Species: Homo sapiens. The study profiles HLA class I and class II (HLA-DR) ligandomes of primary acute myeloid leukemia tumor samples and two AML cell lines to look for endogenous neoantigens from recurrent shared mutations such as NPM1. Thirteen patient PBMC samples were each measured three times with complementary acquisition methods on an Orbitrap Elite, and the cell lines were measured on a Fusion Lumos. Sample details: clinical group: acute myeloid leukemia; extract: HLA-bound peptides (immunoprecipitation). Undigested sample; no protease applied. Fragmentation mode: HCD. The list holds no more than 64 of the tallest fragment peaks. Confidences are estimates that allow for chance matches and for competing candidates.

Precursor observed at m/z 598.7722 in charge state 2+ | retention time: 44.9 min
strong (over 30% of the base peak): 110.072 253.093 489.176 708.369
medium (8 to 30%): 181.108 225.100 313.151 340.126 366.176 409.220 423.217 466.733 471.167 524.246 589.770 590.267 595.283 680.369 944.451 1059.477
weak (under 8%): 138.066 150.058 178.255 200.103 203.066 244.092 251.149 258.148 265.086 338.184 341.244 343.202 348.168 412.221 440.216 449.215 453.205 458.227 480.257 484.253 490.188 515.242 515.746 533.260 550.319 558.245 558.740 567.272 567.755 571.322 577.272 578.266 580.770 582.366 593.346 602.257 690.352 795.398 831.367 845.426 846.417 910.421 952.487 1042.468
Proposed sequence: HDLTQIHSDM (99%)
Mods: none
Calculated mass: 1195.5292 Da
Share of listed intensity explained: 77%
From protein: Proteasome activator complex subunit 3 (PSME3, P61289)
Position in protein: 53-62
Neutral mass: 1195.530 Da
Order not fixed by the main ion series: T4-Q5
Ions assigned:
mz,ion
110.07,immonium H
708.37,b6
253.09,b2
489.18,y4
524.25,b9 2+
595.28,b5
423.22,b7 2+
1059.48,y9
944.45,y8
680.37,a6
590.27,p-H2O 2+ isotope
225.10,a2
589.77,p-H2O 2+
366.18,b3
466.73,b8 2+
471.17,y4-H2O
340.13,internal-HSD
577.27,b5-H2O
831.37,y7
348.17,b3-H2O
602.26,y5
690.35,b6-H2O
845.43,b7
458.23,internal-DLTQ
515.75,b9-H2O 2+ isotope
449.22,b4-H2O
515.24,b9-H2O 2+
338.18,a3
203.07,internal-SD
251.15,internal-IH
480.26,internal-TQIH
150.06,y1
265.09,y2